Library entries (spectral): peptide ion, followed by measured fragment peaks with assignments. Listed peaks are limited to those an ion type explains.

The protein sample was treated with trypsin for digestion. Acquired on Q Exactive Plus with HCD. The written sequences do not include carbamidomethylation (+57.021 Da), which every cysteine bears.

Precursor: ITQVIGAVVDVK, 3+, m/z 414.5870
86.097; 999 = immonium L/I
101.071; 174 = immonium Q
246.181; 145 = y(2)
147.113; 128 = y(1)
129.102; 119 = y(1)-H2O
325.186; 111 = b(3)-H2O
230.113; 77 = int. TQ
228.134; 74 = int. QV
130.086; 57 = y(1)-NH3
343.197; 52 = b(3)
197.129; 33 = b(2)-H2O
361.207; 33 = y(3)
314.171; 32 = int. VVD
442.266; 31 = b(4)
559.346; 30 = y(5)
143.118; 29 = int. IG-CO
460.277; 27 = y(4)
329.180; 24 = int. TQV
228.169; 22 = y(2)-H2O
199.145; 20 = int. VV
171.113; 20 = int. IG
129.066; 19 = int. GA
687.400; 17 = y(7)
Estimated confidence: 0.99